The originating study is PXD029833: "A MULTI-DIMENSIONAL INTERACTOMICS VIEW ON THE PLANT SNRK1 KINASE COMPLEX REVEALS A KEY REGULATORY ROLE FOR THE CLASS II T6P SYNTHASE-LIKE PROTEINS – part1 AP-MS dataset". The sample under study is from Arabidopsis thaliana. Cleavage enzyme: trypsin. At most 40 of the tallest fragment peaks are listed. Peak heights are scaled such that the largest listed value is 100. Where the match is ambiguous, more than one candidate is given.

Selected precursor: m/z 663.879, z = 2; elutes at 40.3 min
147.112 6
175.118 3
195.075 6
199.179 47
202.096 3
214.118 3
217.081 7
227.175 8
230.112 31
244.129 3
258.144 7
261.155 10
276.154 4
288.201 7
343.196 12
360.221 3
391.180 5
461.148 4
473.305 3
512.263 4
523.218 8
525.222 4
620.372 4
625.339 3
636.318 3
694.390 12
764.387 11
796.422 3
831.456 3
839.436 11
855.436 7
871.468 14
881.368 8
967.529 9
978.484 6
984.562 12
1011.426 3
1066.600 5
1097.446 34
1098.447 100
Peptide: TQLINHFLVNK
Assignment confidence: 0.99
Not ruled out: none close
Modifications: none
Chemical formula: C61H99N17O16
Monoisotopic mass: 1325.7456 Da
Explained intensity: 26%
Fragment annotation:
147.112 → y1
261.155 → y2
360.221 → y3
473.305 → y4
620.372 → y5
871.468 → y7
984.562 → y8
230.112 → b2
343.196 → b3
967.529 → b8
1066.600 → b9
244.129 → y2-NH3